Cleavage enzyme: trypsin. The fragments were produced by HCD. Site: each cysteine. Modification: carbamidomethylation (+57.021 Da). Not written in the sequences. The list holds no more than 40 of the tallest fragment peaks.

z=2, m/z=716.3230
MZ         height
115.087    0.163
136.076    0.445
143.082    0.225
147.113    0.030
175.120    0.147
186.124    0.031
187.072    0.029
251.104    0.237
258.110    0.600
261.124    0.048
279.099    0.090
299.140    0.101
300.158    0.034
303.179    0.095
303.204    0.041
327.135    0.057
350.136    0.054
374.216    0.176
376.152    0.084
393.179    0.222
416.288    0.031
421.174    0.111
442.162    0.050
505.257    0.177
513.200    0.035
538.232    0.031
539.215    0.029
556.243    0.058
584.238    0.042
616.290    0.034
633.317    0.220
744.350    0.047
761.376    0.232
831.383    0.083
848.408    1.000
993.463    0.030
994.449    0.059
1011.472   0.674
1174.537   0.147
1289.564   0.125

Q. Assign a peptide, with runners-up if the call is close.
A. AADYYSQQMAQR
Probability correct: 99%
Other possibilities: none

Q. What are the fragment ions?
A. a2 115.087, Y immonium 136.076, b2 143.082, y1 175.120, int. AD 187.072, int. YS 251.104, b3 258.110, int. DY 279.099, int. YY-CO 299.140, y2 303.179, int. YY 327.135, int. ADY 350.136, y3 374.216, a4 393.179, b4 421.174, int. DYY 442.162, y4 505.257, int. ADYY 513.200, a5 556.243, b5 584.238, y5-NH3 616.290, y5 633.317, y6-NH3 744.350, y6 761.376, y7-NH3 831.383, y7 848.408, y8-H2O 993.463, y8-NH3 994.449, y8 1011.472, y9 1174.537, y10 1289.564